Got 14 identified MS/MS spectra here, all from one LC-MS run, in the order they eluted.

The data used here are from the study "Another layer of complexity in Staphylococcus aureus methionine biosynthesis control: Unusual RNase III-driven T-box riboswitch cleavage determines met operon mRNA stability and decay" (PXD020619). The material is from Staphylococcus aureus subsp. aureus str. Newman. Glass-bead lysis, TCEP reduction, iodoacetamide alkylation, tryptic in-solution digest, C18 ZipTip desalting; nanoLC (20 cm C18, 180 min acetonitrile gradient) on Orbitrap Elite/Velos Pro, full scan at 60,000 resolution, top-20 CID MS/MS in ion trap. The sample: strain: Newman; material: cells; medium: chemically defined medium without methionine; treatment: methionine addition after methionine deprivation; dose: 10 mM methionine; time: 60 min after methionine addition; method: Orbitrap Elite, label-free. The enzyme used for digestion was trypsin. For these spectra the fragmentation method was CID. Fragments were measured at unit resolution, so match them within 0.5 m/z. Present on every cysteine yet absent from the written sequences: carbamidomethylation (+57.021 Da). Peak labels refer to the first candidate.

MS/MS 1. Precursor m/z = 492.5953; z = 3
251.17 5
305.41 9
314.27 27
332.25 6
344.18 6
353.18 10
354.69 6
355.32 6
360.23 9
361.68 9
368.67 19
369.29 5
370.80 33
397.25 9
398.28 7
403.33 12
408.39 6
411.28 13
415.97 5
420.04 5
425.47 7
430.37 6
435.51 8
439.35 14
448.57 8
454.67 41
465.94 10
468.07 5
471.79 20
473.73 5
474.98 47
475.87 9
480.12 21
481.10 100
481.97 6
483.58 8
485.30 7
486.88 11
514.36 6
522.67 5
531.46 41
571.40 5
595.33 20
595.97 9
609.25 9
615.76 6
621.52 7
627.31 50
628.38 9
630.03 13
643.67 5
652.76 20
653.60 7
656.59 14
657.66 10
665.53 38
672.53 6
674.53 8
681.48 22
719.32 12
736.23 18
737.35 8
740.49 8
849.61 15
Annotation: y6 627.31, y9^2+ 474.98, y13^3+ 454.67, y10^2+ 531.46, b13^2+ 665.53, y7^2+ 370.80, y3-18 or y6^2+ 314.27, y13^2+ 681.48, y12^2+ 652.76, y11^2+ 595.33, b7^2+ 368.67, b7 736.23, b8 849.61, y8^2+ 439.35, b13-18^2+ 656.59, b12^2+ 630.03, y4 403.33, precursor-18^3+ 486.88, y6 M+1 628.38, b4-18 or y11^3+ 397.25, y6-18 609.25, b7 M+1 737.35, y7 740.49, b8^2+ 425.47, y3 332.25
Hits:
  NGDKIAHLHSANAK [near certain]
Calculated monoisotopic mass: 1474.7641 Da
Matched intensity: 56%
From protein: Uncharacterized protein (NWMN_0774, A0A0H3K7P7)
Observed mass: 1474.764 Da
Stretches of unproven order: H9-S10

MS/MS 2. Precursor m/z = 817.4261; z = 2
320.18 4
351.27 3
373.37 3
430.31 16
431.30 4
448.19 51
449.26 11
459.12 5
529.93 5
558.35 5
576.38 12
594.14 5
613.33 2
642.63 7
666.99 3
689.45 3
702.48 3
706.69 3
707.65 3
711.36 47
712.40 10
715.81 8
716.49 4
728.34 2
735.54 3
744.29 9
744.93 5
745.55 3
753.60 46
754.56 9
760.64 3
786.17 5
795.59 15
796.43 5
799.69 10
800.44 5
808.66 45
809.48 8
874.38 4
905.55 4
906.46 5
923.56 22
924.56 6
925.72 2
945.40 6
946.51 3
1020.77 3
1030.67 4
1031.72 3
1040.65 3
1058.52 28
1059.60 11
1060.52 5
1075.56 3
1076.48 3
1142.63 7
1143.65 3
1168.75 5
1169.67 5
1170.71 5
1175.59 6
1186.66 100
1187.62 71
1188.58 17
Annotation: b10 1186.66, b10 M+1 1187.62, y4 448.19, b6 711.36, precursor-18^2+ 808.66, b9 1058.52, y8 923.56, y4-18 430.31, y5 576.38, b9 M+1 1059.60, y4 M+1 449.26, b6 M+1 712.40, b13^2+ 744.29, y8 M+1 924.56, b8 945.40, y10 1175.59, b10-17 1169.67, y8-17 906.46, y5-18 558.35, b10-17 M+1 1170.71, b7 874.38, y8-18 905.55, b8 M+1 946.51, y3 351.27, y7 760.64, y6 689.45
Hits:
  TSNRHDYALKPFGK [near certain]
Calculated monoisotopic mass: 1632.8372 Da
Matched intensity: 68%
From protein: Phosphopentomutase (deoB, A6QDC3)
Observed mass: 1632.838 Da
Stretches of unproven order: T1-R4, H5-D6, F12-G13

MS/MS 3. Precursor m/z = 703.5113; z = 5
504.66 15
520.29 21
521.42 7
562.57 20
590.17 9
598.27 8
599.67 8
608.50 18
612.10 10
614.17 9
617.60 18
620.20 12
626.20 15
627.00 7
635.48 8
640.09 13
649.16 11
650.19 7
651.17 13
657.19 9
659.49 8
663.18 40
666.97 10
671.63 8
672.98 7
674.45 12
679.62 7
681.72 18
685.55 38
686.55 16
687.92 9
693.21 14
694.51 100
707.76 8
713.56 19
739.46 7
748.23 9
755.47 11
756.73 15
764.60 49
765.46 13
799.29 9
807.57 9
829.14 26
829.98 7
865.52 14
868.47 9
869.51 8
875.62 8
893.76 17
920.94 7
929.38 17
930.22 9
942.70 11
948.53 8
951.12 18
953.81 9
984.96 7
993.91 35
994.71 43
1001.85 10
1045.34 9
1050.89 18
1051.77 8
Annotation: y12^2+ 764.60, b17^3+ 663.18, b17^2+ 993.91, b12^2+ 713.56, y15^2+ 951.12, b16^2+ 929.38, b14^2+ 807.57, b17-18^2+ 984.96
Hits:
  TNKKDTHENEVESTDEEIYQSEDNHQEHK [very likely]
Calculated monoisotopic mass: 3512.5200 Da
Matched intensity: 20%
From protein: Cell division protein FtsA (ftsA, P63764)
Observed mass: 3512.520 Da
Stretches of unproven order: T1-E12, S13-T14, D15-E16, I18-K29

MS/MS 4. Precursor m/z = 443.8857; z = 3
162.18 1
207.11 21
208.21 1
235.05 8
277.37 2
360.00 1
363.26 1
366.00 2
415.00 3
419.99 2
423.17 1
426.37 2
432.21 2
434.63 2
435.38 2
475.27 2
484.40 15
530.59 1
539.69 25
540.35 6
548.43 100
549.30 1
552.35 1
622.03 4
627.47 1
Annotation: y9^2+ 548.43, y9-18^2+ or y9-17^2+ 539.69, a2 207.11, y8^2+ 484.40, b2 235.05, y10^2+ 622.03, y10^3+ 415.00, y7^2+ 419.99
Hits:
  SFQEAVDSYRK [near certain]
Calculated monoisotopic mass: 1328.6361 Da
Matched intensity: 85%
From protein: Putative phosphoesterase NWMN_0885 (NWMN_0885, A6QFM5)
Observed mass: 1328.635 Da
Stretches of unproven order: A5-K11

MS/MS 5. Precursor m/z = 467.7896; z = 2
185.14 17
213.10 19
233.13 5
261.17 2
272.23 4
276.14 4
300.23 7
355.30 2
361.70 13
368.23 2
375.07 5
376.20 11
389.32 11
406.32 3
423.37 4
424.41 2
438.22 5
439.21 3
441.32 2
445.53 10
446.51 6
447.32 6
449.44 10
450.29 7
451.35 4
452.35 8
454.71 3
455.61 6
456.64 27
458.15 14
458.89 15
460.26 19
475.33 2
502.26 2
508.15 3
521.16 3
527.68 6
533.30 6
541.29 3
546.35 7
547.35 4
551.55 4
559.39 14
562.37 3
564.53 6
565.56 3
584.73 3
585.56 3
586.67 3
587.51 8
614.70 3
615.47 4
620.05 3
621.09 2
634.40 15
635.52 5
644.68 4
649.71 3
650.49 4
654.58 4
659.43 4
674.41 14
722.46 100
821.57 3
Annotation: y6 722.46, b2 213.10, y4 460.26, a2 185.14, precursor-18^2+ 458.89, y5 559.39, y6^2+ 361.70, b3 376.20, y3 389.32, b5 546.35, y2 276.14, b6 659.43, y7 821.57, b4 475.33
Hits:
  LVYVALTR [near certain]
Calculated monoisotopic mass: 933.5648 Da
Matched intensity: 47%
From protein: ATP-dependent helicase/nuclease subunit A (addA, A6QFH8)
Observed mass: 933.565 Da
Stretches of unproven order: T7-R8

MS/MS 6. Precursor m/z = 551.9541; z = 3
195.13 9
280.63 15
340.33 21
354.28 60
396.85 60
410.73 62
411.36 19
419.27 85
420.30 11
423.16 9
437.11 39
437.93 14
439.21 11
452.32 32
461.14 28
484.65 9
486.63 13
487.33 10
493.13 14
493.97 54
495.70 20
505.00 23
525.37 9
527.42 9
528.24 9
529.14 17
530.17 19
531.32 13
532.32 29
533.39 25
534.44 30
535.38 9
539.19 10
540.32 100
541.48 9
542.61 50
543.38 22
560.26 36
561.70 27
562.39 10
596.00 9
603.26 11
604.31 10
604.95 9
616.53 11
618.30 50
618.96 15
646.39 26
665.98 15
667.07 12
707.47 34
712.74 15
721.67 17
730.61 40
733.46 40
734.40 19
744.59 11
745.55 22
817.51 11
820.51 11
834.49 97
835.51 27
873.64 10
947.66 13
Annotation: y7 834.49, y3 419.27, b7^2+ 410.73, b6^2+ 354.28, b13^3+ 493.97, b11^2+ 618.30, y6 733.46, y12^2+ 730.61, b5 560.26, b6 707.47, b8-18^2+ 452.32, y4 532.32, b10^2+ 561.70, y7 M+1 835.51, y5 646.39, b9^2+ 505.00, y6 M+1 734.40, b5^2+ 280.63, y11^2+ 665.98, y8 947.66, y10^2+ 616.53, y3 M+1 420.30, b7 820.51, b2 195.13, b4 423.16
Hits:
  GHEVHFITSNIPFR [near certain]
Calculated monoisotopic mass: 1652.8423 Da
Matched intensity: 53%
From protein: Glycosyl transferase, group 1 family protein (NWMN_1369, A0A0H3K8K7)
Observed mass: 1652.840 Da
Stretches of unproven order: G1-H2, P12-F13

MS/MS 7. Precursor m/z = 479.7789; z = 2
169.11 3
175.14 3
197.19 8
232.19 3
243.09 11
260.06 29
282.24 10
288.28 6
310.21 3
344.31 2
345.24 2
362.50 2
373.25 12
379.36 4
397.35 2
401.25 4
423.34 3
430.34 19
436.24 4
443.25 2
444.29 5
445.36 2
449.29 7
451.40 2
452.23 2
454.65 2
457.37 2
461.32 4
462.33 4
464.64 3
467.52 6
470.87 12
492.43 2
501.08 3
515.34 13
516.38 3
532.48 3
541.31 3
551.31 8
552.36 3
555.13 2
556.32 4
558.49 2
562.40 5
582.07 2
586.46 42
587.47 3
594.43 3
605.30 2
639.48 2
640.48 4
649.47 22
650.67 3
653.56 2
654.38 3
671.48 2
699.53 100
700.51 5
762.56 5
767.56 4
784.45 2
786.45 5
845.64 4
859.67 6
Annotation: y6 699.53, y5 586.46, b2 260.06, y7^2+ 430.34, y4 515.34, b3 373.25, precursor-18^2+ 470.87, b2-17 243.09, y2 288.28, y6 M+1 700.51, b4 444.29, y3 401.25, b7-17 767.56, y1 175.14, b6-17 654.38, y5 M+1 587.47, b5-17 541.31, y4 M+1 516.38, a2 232.19, b7 784.45, a3 345.24, b4 M+1 445.36, b6 671.48
Hits:
  VCLANLLR [near certain]
Calculated monoisotopic mass: 957.5430 Da
Matched intensity: 63%
From protein: Fructose-1,6-bisphosphatase class 3 (fbp, A6QK04)
Observed mass: 957.543 Da
Stretches of unproven order: none

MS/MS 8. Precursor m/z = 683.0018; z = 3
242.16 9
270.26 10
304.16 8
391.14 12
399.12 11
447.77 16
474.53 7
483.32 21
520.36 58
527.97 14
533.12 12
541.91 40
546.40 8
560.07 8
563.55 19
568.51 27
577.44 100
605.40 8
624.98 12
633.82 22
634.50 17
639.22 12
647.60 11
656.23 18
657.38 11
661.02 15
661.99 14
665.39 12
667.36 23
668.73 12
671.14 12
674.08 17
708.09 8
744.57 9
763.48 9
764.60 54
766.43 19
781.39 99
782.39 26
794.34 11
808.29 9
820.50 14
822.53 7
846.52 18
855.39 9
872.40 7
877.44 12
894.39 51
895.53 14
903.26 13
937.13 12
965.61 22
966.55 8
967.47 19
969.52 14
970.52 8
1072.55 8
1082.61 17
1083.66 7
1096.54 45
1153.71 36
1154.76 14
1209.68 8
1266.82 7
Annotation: b10^2+ 577.44, y6 781.39, y4 520.36, b13^2+ 764.60, y7 894.39, b9^2+ 541.91, b10 1153.71, b10-18^2+ 568.51, y6 M+1 782.39, y5 667.36, y8 965.61, b11^2+ 633.82, y8^2+ 483.32, y16^2+ 967.47, y14^2+ 846.52, b9 1082.61, y7^2+ 447.77, y7 M+1 895.53, b10 M+1 1154.76, b8 969.52, y15^2+ 903.26, b16^2+ 937.13, y11^2+ 671.14, y7-17 877.44, b11-18^2+ 624.98, b14^2+ 808.29, y2 304.16, b8 M+1 970.52, y8 M+1 966.55, b15^2+ 872.40, b11 1266.82, b9 M+1 1083.66, b7 822.53, y8-18^2+ 474.53
Hits:
  NQITHIDFLAINM[Oxidation]SEER [near certain]
Calculated monoisotopic mass: 2045.9840 Da
Matched intensity: 68%
From protein: Large ribosomal subunit protein bL25 (rplY, Q99WA2)
Observed mass: 2045.984 Da
Stretches of unproven order: T4-I6

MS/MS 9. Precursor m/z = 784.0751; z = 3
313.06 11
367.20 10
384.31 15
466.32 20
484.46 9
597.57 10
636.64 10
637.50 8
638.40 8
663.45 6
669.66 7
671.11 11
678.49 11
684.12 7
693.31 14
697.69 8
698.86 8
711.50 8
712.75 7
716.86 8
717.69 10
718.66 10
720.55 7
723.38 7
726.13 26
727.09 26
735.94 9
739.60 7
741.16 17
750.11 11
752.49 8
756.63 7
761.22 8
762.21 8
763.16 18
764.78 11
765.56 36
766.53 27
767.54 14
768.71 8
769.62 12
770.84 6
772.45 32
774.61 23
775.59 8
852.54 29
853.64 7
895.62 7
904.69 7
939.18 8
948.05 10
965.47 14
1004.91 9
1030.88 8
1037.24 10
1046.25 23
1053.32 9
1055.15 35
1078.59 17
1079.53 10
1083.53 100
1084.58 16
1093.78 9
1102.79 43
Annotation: b20^2+ 1102.79, y7 765.56, y19^2+ 1055.15, y8 852.54, y10 1078.59, y9 965.47, b13^2+ 750.11, y6 678.49, y17^2+ 948.05, y10 M+1 1079.53, b19^2+ 1053.32, b20-18^2+ 1093.78, y18^2+ 1004.91, y17-18^2+ 939.18, y8 M+1 853.64, y16-18^2+ 895.62, y16^2+ 904.69
Hits:
  LQTLSDDEKLELLSSDGM[Oxidation]LVK [near certain]
Calculated monoisotopic mass: 2349.1985 Da
Matched intensity: 29%
From protein: Uncharacterized protein (NWMN_0775, A0A0H3KF92)
Observed mass: 2349.203 Da
Stretches of unproven order: L1-Q2, D6-E11, D16-L19

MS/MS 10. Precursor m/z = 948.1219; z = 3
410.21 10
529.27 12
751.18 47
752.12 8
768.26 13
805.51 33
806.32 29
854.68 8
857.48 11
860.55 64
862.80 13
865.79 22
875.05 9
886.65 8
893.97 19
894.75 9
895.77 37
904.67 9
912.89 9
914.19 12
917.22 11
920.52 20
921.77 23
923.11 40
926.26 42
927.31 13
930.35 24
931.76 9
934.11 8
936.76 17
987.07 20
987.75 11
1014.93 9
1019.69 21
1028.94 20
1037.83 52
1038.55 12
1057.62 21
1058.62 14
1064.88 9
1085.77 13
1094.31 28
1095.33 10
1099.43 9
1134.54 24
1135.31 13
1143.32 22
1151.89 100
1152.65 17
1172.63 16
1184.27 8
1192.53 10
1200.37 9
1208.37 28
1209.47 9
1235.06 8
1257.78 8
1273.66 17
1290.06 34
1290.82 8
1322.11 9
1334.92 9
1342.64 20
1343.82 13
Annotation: y19^2+ 1151.89, y21^3+ 860.55, y17^2+ 1037.83, y12^2+ 751.18, y15^2+ 923.11, y21^2+ 1290.06, y6 805.51, y20^2+ 1208.37, y18^2+ 1094.31, y14^2+ 865.79, y8 1057.62, b17^2+ 1019.69, b11 1342.64, y16^2+ 987.07, y7 920.52, y10 1273.66, y9 1172.63, y8 M+1 1058.62, y19^3+ 768.26, b11 M+1 1343.82, b3-18 410.21, b22^2+ 1334.92
Hits:
  YTYIDITKDNDNLTDHDLQFIER [near certain]
Calculated monoisotopic mass: 2841.3457 Da
Matched intensity: 53%
From protein: Disulfide oxidoreductase (NWMN_0808, A0A0H3KBR1)
Observed mass: 2841.344 Da
Stretches of unproven order: Y1-T2, N10-D11, N12-L13, L18-E22

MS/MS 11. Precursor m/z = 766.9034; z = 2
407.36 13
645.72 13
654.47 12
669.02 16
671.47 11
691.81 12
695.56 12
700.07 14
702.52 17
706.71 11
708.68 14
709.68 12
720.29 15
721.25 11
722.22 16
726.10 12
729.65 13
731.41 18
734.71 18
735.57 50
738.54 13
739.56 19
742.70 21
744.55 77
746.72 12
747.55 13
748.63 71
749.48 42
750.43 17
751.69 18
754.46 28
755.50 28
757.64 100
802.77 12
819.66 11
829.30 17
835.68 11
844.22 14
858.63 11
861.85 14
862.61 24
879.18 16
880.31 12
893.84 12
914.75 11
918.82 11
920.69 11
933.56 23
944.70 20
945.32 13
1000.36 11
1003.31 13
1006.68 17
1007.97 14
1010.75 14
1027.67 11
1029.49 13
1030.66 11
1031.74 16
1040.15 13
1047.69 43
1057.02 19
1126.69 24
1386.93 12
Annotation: precursor-18^2+ 757.64, y9 1047.69, b11 1126.69, y7 862.61, y8 933.56, y6 747.55, y13^2+ 738.54, y3 407.36, b7-17 654.47, b13 1386.93, b7 671.47, b10 1027.67
Hits:
  GLDSLNADQLVM[Oxidation]LK [near certain]
Calculated monoisotopic mass: 1531.7916 Da
Matched intensity: 24%
From protein: Fructose-bisphosphate aldolase class 1 (fda, A6QK93)
Observed mass: 1531.792 Da
Stretches of unproven order: L2-L5, Q9-L10, M12-L13

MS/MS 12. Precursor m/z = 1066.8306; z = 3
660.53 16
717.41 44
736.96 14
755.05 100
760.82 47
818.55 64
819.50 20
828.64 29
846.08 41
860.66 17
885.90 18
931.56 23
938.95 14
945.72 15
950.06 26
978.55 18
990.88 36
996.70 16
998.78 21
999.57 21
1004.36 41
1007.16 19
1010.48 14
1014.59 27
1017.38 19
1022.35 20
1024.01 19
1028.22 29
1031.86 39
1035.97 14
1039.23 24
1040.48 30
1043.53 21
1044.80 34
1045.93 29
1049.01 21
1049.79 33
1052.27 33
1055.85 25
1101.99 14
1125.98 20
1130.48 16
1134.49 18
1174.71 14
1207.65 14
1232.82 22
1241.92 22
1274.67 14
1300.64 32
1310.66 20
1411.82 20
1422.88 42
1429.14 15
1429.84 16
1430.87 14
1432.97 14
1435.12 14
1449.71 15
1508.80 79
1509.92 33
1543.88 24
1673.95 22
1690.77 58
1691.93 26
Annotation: y14^2+ 755.05, y14 1508.80, y8 818.55, b16 1690.77, y7 717.41, b16^2+ 846.08, b20-18^2+ 1052.27, y14 M+1 1509.92, b13 1300.64, y15^2+ 828.64, b16 M+1 1691.93, y17^2+ 950.06, y9 931.56, b23-18^2+ 1232.82, b23^2+ 1241.92, y18^2+ 999.57, y8 M+1 819.50, y13 1411.82, b21^2+ 1134.49, y6 660.53, b19^2+ 996.70, b27^2+ 1432.97, y11 1207.65
Hits:
  GIPGGQM[Oxidation]ANTEEVENFPGFEM[Oxidation]ITGPDLSTK [very likely]
Calculated monoisotopic mass: 3197.4533 Da
Matched intensity: 46%
From protein: Thioredoxin reductase (trxB, P66010)
Observed mass: 3197.470 Da
Stretches of unproven order: G1-E12, E14-N15, G18-F19, E20-M21, P25-L27, S28-K30

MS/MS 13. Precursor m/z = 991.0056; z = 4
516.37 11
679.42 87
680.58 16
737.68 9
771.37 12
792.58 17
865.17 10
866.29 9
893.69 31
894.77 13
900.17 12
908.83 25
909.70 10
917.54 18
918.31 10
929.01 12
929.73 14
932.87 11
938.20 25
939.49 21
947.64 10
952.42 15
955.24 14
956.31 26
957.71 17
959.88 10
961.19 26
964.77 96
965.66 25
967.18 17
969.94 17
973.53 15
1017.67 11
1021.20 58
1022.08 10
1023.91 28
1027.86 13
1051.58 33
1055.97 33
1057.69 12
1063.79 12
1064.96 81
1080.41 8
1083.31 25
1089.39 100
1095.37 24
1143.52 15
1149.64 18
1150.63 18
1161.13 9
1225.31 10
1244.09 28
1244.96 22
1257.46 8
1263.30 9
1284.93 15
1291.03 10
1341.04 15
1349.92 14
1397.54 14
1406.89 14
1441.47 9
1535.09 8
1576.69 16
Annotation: b17^2+ or y8 964.77, y5 679.42, b19^2+ 1064.96, b18^2+ 1021.20, b19-18^2+ or b19-17^2+ 1055.97, y7 893.69, b22^2+ 1244.09, y17^2+ 961.19, b8 939.49, y16^2+ 917.54, y6 792.58, b26^3+ 967.18, y5 M+1 680.58, b24^2+ 1349.92, y7 M+1 894.77, b16^2+ 929.01, y9 1063.79, y18^2+ 1017.67, y4 516.37, y8-17 947.64, b15^2+ 865.17, b34^3+ 1263.30, b28^2+ 1535.09
Hits:
  YLISSHTHPTADEIYQALSPDFPNISVATIYNNLR [very likely]
Calculated monoisotopic mass: 3959.9694 Da
Matched intensity: 47%
From protein: Peroxide-responsive repressor PerR (perR, Q9RQL3)
Observed mass: 3959.993 Da
Stretches of unproven order: Y1-H8, P9-Y15, P20-F22, P23-N24, I25-S26, V27-A28, N32-L34

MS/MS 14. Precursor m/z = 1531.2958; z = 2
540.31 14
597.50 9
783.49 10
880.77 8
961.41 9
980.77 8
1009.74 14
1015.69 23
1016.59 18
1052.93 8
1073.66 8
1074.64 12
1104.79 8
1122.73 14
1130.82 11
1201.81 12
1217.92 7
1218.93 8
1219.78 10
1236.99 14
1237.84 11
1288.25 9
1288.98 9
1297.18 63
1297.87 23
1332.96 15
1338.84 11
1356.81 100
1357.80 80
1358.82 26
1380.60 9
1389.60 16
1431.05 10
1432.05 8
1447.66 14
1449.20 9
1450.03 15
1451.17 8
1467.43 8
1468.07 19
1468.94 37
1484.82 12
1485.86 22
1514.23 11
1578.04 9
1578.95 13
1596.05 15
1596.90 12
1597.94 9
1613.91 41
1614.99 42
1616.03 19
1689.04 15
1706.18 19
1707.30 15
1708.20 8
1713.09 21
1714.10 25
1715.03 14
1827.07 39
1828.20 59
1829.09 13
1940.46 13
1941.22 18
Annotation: y12 1356.81, y12 M+1 1357.80, y14 M+1 1614.99, y14 1613.91, y16 1827.07, y15 M+1 1714.10, y9 1015.69, y15 1713.09, b16 1706.18, y9 M+1 1016.59, b13-17 1332.96, b16 M+1 1707.30, b16-17 1689.04, b10 1009.74, b11 1122.73, y13 1484.82, y10 1130.82, y12-18 1338.84, y7 783.49, b14-18 1431.05, b15 1578.04, y5 597.50, b14-18 M+1 1432.05, b12-17 1218.93, b11-18 1104.79, b12-18 1217.92
Hits:
  LGDLAPTLLDLLNVEQPEDMTGESLIKH [very likely]
Calculated monoisotopic mass: 3060.5689 Da
Matched intensity: 49%
From protein: 2,3-bisphosphoglycerate-independent phosphoglycerate mutase (gpmI, P64269)
Observed mass: 3060.577 Da
Stretches of unproven order: L1-D10, P17-E18, M20-T21, G22-E23, S24-H28